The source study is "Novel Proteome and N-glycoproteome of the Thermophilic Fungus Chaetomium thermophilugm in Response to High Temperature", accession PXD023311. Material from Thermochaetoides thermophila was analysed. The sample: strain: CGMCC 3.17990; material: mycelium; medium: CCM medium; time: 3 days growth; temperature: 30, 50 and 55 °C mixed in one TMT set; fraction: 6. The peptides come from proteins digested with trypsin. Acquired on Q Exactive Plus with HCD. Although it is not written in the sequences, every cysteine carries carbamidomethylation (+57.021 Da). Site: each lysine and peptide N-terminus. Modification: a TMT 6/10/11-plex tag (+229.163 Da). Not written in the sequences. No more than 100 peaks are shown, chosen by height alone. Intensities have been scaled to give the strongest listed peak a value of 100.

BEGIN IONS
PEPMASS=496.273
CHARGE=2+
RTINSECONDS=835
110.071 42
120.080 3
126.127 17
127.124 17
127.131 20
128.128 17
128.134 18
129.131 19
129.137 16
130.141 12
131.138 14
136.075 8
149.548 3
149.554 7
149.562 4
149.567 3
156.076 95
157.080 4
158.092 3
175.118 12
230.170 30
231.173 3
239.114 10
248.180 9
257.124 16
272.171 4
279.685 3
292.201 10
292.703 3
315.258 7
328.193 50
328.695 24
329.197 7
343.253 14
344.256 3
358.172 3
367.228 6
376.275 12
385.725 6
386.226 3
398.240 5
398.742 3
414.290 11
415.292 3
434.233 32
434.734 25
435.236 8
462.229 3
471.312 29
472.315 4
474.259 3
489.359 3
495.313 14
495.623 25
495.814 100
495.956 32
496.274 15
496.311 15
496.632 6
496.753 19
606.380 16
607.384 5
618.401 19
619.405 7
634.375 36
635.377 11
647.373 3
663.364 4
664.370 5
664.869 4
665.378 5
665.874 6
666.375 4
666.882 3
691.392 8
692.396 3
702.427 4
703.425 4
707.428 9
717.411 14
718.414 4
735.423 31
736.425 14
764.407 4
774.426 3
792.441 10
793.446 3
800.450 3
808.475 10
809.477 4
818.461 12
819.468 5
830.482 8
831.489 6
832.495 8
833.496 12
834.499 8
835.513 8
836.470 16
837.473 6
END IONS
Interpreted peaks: 110.071 is H immonium, 126.127 is reporter ion, 127.124 is reporter ion, 127.131 is reporter ion, 128.128 is reporter ion, 128.134 is reporter ion, 129.131 is reporter ion, 129.137 is reporter ion, 130.141 is reporter ion, 131.138 is reporter ion, 136.075 is Y immonium, 156.076 is y1, 157.080 is y1+i, 230.170 is cleaved tag, 231.173 is cleaved tag+i, 239.114 is y2-H2O, 257.124 is y2, 315.258 is a1, 343.253 is b1, 344.256 is b1+i, 358.172 is y3, 414.290 is b2, 415.292 is b2+i, 471.312 is b3, 472.315 is b3+i, 496.274 is parent²⁺, 606.380 is a4, 607.384 is a4+i, 634.375 is b4, 635.377 is b4+i, 707.428 is a5, 717.411 is b5-H2O, 718.414 is b5-H2O+i, 735.423 is b5, 736.425 is b5+i, 808.475 is a6, 809.477 is a6+i, 818.461 is b6-H2O, 819.468 is b6-H2O+i, 836.470 is b6, 837.473 is b6+i
Suggested sequence: IAGYTTH
Estimated probability: 98%
Modified residues: only the fixed ones
Elemental formula: C42[13C]4H71N10[15N]O13
Intensity explained: 51%
Source protein: 40S ribosomal protein S17-like protein (CTHT_0037790, G0S871)
Residues: 50-56
Precursor neutral mass: 990.531 Da
Cleavage: one end was not made by the enzyme
Stretches of unproven order: none